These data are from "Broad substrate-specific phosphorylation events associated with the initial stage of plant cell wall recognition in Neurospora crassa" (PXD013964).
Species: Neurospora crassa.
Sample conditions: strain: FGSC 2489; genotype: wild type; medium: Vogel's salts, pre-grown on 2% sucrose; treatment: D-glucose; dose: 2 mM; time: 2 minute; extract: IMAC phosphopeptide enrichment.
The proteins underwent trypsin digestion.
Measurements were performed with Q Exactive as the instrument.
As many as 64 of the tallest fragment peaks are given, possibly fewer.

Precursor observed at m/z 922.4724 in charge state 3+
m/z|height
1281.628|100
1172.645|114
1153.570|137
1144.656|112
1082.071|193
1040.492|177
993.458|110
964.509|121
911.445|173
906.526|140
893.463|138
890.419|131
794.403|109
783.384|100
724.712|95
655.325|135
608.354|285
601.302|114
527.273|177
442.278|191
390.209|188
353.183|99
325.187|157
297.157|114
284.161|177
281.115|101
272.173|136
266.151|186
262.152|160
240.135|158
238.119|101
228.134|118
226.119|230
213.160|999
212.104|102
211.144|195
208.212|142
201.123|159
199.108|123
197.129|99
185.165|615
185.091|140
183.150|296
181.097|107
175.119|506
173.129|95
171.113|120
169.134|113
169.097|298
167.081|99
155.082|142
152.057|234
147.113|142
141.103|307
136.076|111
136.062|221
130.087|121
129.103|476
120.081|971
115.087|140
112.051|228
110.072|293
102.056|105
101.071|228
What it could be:
1. VLVPSS[Phospho]PVKQQIQQLEQQQHQSR (0.65)
2. VLVPS[Phospho]SPVKQQIQQLEQQQHQSR (0.30)
Positional isomers that this scan does not fully resolve.
Precursor neutral mass: 2764.395 Da
Peak annotations (first sequence): 101.071 Imm-Q; 102.056 Imm-E; 110.072 Imm-H; 175.119 y1; 185.165 a2; 213.160 b2; 262.152 y2; 266.151 internal-VPS-H2O; 284.161 internal-VPS; 390.209 y3; 527.273 y4; 655.325 y5; 783.384 y6; 911.445 y7; 1040.492 y8; 1153.570 y9; 1281.628 y10